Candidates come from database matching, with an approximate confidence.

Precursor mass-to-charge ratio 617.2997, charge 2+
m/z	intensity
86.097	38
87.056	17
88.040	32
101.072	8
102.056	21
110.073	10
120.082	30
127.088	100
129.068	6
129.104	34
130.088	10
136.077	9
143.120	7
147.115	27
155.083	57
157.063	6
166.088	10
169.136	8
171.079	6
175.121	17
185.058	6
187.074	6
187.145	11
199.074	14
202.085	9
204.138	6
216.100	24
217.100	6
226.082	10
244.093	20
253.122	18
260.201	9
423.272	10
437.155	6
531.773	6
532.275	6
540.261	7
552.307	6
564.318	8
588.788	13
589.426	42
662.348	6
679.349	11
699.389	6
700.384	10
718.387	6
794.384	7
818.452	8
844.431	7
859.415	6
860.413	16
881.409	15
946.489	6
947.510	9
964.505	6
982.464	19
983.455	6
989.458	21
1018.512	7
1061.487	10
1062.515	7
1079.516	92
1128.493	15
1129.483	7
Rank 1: GPPTSDDIFER [99%]
Modified residues: none
Backbone bonds with an ion: 8 of 10
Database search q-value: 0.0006
From protein: Ornithine aminotransferase, mitochondrial (OAT, P04181)
Position in protein: 36-46
Taxon: Homo sapiens
Precursor neutral mass: 1232.585 Da
Cleavage: one end was not made by the enzyme
Stretches of unproven order: I8-E10
Peaks accounted for:
175.121  y1 +R
564.318  y4 +IFE
679.349  y5 +D
794.384  y6 +D
881.409  y7 +S
982.464  y8 +T
1079.516  y9 +P
540.261  y9++
588.788  y10++ +P
155.083  b2 +GP
127.088  a2
86.097  imm L/I
88.040  imm D
102.056  imm E
120.082  imm F

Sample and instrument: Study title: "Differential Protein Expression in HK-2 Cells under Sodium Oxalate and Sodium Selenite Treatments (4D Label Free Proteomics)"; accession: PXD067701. Taxonomy: Homo sapiens. Digestion protease: trypsin. Spectra were recorded on Q Exactive using HCD fragmentation.